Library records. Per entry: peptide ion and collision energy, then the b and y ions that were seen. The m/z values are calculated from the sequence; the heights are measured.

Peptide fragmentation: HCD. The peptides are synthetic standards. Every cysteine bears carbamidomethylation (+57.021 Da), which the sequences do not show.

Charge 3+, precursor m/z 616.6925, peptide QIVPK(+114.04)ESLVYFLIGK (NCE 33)
m/z:147.113; i:0.08; label:y1
m/z:204.134; i:0.45; label:y2
m/z:242.150; i:0.29; label:b2
m/z:317.218; i:0.39; label:y3
m/z:341.218; i:0.13; label:b3
m/z:370.721; i:0.05; label:y6^2+
m/z:420.255; i:0.04; label:y7^2+
m/z:430.302; i:0.24; label:y4
m/z:577.371; i:0.43; label:y5
m/z:705.903; i:0.03; label:y11^2+
m/z:740.434; i:1.00; label:y6
m/z:754.430; i:0.98; label:y12^2+
m/z:803.964; i:0.17; label:y13^2+
m/z:809.452; i:0.01; label:b6
m/z:839.503; i:0.58; label:y7
m/z:952.587; i:0.13; label:y8
m/z:1009.568; i:0.02; label:b8
m/z:1039.619; i:0.18; label:y9
m/z:1168.661; i:0.10; label:y10
m/z:1410.799; i:0.02; label:y11

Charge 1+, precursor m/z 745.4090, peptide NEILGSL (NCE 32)
m/z:132.102; i:0.02; label:y1
m/z:219.134; i:0.08; label:y2
m/z:244.093; i:1.00; label:b2
m/z:276.155; i:0.06; label:y3
m/z:357.177; i:0.88; label:b3
m/z:389.239; i:0.07; label:y4
m/z:470.261; i:0.05; label:b4
m/z:502.324; i:0.02; label:y5
m/z:527.282; i:0.02; label:b5

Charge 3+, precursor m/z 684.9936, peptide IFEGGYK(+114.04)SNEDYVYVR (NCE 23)
m/z:175.119; i:0.07; label:y1
m/z:261.160; i:0.43; label:b2
m/z:390.202; i:0.09; label:b3
m/z:437.251; i:0.21; label:y3
m/z:447.224; i:0.03; label:b4
m/z:504.245; i:0.02; label:b5
m/z:536.319; i:0.11; label:y4
m/z:620.286; i:0.04; label:b10^2+
m/z:667.309; i:0.15; label:b6
m/z:677.799; i:0.10; label:b11^2+
m/z:693.836; i:0.09; label:y10^2+
m/z:699.382; i:0.14; label:y5
m/z:775.368; i:0.08; label:y11^2+
m/z:803.878; i:0.12; label:y12^2+
m/z:814.409; i:0.19; label:y6
m/z:832.389; i:0.43; label:y13^2+
m/z:896.910; i:1.00; label:y14^2+
m/z:943.452; i:0.09; label:y7
m/z:970.445; i:0.41; label:y15^2+
m/z:1057.495; i:0.06; label:y8
m/z:1144.527; i:0.16; label:y9

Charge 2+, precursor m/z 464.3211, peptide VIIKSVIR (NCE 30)
m/z:175.119; i:0.09; label:y1
m/z:213.160; i:0.45; label:b2
m/z:288.203; i:0.02; label:y2
m/z:301.703; i:0.11; label:y5^2+
m/z:326.244; i:0.03; label:b3
m/z:358.245; i:0.31; label:y6^2+
m/z:387.271; i:0.04; label:y3
m/z:414.787; i:0.20; label:y7^2+
m/z:474.303; i:0.57; label:y4
m/z:541.371; i:0.01; label:b5
m/z:602.398; i:0.69; label:y5
m/z:715.482; i:1.00; label:y6
m/z:828.567; i:0.07; label:y7

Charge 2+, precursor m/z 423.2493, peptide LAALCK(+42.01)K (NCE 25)
m/z:147.113; i:0.02; label:y1
m/z:185.128; i:0.46; label:b2
m/z:256.166; i:0.13; label:b3
m/z:295.670; i:0.03; label:y4^2+
m/z:317.218; i:0.06; label:y2
m/z:331.189; i:0.08; label:y5^2+
m/z:366.707; i:0.04; label:y6^2+
m/z:369.250; i:0.01; label:b4
m/z:477.249; i:0.26; label:y3
m/z:590.333; i:0.25; label:y4
m/z:661.370; i:1.00; label:y5
m/z:732.407; i:0.48; label:y6

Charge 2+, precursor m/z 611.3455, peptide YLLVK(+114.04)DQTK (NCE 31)
m/z:147.113; i:0.04; label:y1
m/z:248.160; i:0.05; label:y2
m/z:277.155; i:0.71; label:b2
m/z:367.196; i:0.01; label:y5^2+
m/z:376.219; i:0.07; label:y3
m/z:390.239; i:0.19; label:b3
m/z:416.730; i:0.08; label:y6^2+
m/z:473.272; i:0.13; label:y7^2+
m/z:489.307; i:0.02; label:b4
m/z:491.246; i:0.22; label:y4
m/z:529.814; i:0.05; label:y8^2+
m/z:733.384; i:0.64; label:y5
m/z:832.452; i:0.69; label:y6
m/z:945.536; i:1.00; label:y7
m/z:1058.620; i:0.11; label:y8

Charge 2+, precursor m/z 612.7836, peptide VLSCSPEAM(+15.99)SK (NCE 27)
m/z:213.160; i:0.46; label:b2
m/z:234.145; i:0.04; label:y2
m/z:300.192; i:0.11; label:b3
m/z:339.660; i:0.02; label:y6^2+
m/z:381.180; i:0.05; label:y3
m/z:383.176; i:0.01; label:y7^2+
m/z:452.217; i:0.09; label:y4
m/z:460.222; i:0.02; label:b4
m/z:463.191; i:0.08; label:y8^2+
m/z:506.707; i:0.20; label:y9^2+
m/z:547.254; i:0.02; label:b5
m/z:563.249; i:0.11; label:y10^2+
m/z:581.260; i:0.03; label:y5
m/z:678.313; i:0.53; label:y6
m/z:765.345; i:0.44; label:y7
m/z:925.375; i:0.22; label:y8
m/z:1012.407; i:1.00; label:y9
m/z:1125.491; i:0.06; label:y10

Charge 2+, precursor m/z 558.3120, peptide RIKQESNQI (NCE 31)
m/z:132.102; i:0.13; label:y1
m/z:260.160; i:0.20; label:y2
m/z:270.192; i:0.35; label:b2
m/z:371.714; i:0.32; label:b6^2+
m/z:398.287; i:0.31; label:b3
m/z:428.735; i:0.62; label:b7^2+
m/z:492.765; i:0.76; label:b8^2+
m/z:526.346; i:0.40; label:b4
m/z:655.389; i:0.51; label:b5
m/z:742.421; i:0.40; label:b6
m/z:856.464; i:1.00; label:b7
m/z:984.522; i:0.27; label:b8

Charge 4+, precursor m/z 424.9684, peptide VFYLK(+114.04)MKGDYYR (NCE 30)
m/z:175.119; i:0.18; label:y1
m/z:247.144; i:0.25; label:b2
m/z:251.126; i:0.01; label:y3^2+
m/z:338.182; i:0.23; label:y2
m/z:392.194; i:0.02; label:y8^3+
m/z:401.198; i:0.09; label:y6^2+
m/z:410.207; i:0.04; label:b3
m/z:429.889; i:0.04; label:y9^3+
m/z:466.718; i:0.21; label:y7^2+
m/z:484.243; i:0.05; label:y10^3+
m/z:501.246; i:0.36; label:y3
m/z:533.266; i:0.02; label:y11^3+
m/z:587.787; i:1.00; label:y8^2+
m/z:644.329; i:1.00; label:y9^2+
m/z:673.294; i:0.63; label:y5
m/z:725.861; i:0.34; label:y10^2+
m/z:801.389; i:0.34; label:y6
m/z:932.429; i:0.43; label:y7
m/z:1174.567; i:0.02; label:y8

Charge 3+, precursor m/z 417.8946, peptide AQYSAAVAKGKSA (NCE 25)
m/z:177.087; i:0.07; label:y2
m/z:200.103; i:0.40; label:b2
m/z:281.171; i:0.02; label:y6^2+
m/z:330.706; i:0.04; label:y7^2+
m/z:362.203; i:0.05; label:y4
m/z:363.166; i:0.01; label:b3
m/z:366.224; i:0.07; label:y8^2+
m/z:401.743; i:0.19; label:y9^2+
m/z:445.259; i:0.37; label:y10^2+
m/z:490.298; i:0.07; label:y5
m/z:526.790; i:1.00; label:y11^2+
m/z:561.336; i:0.20; label:y6
m/z:581.814; i:0.03; label:b12^2+
m/z:590.820; i:0.02; label:y12^2+
m/z:660.404; i:0.12; label:y7
m/z:731.441; i:0.11; label:y8
m/z:802.478; i:0.10; label:y9
m/z:889.510; i:0.06; label:y10